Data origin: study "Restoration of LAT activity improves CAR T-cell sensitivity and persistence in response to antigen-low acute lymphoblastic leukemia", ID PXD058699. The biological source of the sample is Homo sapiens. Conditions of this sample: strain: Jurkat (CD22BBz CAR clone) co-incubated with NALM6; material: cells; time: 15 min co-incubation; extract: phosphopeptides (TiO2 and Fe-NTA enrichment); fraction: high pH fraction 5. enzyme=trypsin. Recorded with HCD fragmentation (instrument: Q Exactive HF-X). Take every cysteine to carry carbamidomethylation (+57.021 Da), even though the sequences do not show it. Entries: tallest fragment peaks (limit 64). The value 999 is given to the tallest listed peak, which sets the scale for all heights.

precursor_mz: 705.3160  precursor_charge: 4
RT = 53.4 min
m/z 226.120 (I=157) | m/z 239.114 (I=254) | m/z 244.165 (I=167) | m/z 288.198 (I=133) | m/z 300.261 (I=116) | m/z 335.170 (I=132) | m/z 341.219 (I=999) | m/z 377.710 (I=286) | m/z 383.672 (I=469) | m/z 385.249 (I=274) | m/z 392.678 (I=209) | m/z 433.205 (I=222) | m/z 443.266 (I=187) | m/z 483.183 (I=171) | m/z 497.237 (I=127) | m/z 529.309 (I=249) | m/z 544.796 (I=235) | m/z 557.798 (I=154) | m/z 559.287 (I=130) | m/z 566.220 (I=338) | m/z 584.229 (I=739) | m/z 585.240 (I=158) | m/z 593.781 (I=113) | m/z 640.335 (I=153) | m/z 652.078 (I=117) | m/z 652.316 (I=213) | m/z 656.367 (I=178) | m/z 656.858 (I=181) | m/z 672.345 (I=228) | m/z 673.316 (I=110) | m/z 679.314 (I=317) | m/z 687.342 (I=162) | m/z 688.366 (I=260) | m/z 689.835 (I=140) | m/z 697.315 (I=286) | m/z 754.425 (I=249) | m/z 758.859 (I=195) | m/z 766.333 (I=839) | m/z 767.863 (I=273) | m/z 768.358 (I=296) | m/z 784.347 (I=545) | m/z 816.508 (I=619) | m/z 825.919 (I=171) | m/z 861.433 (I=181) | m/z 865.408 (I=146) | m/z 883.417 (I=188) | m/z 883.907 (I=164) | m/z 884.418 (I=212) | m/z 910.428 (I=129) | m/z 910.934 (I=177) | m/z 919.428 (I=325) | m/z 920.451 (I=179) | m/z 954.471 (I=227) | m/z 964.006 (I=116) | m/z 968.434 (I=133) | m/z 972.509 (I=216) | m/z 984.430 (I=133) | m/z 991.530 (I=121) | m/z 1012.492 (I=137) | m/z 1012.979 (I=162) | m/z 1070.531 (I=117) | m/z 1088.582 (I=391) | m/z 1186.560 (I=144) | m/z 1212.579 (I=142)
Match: HTEDTISVASSLHSS[Phospho]PPAS[Phospho]PQGSPHK[Label:2H(4)] (0.70) / HTEDTISVAS[Phospho]SLHSSPPAS[Phospho]PQGSPHK[Label:2H(4)] (0.10) / HTEDTISVASS[Phospho]LHSSPPAS[Phospho]PQGSPHK[Label:2H(4)] (0.10) / HTEDTISVASSLHS[Phospho]SPPAS[Phospho]PQGSPHK[Label:2H(4)] (0.05)
Protein: Rap guanine nucleotide exchange factor 6 (RAPGEF6, Q8TEU7)
Organism: Homo sapiens
Precursor neutral mass: 2817.235 Da
Annotation (top candidate):
226.12 → internal-PQ
239.11 → b2
288.20 → y2
377.71 → y7++
383.67 → b7-H2O++
385.25 → y3
392.68 → b7++
433.21 → b8-H2O++
483.18 → b4
529.31 → y5
544.80 → y11-H3PO4++
566.22 → b5-H2O
584.23 → b5
593.78 → y11++
640.34 → y6-NH3
679.31 → b6-H2O
689.84 → b13++
697.32 → b6
754.43 → y7
766.33 → b7-H2O
767.86 → b15-H3PO4++
768.36 → b15-H3PO4++ isotope
784.35 → b7
865.41 → b8-H2O
883.42 → b8
883.91 → y17-H3PO4++
884.42 → b8 isotope
919.43 → y18-H3PO4++
954.47 → b9
968.43 → y18++
991.53 → y10-H3PO4
1012.49 → y20-H3PO4++
1088.58 → y11-H3PO4
1186.56 → y11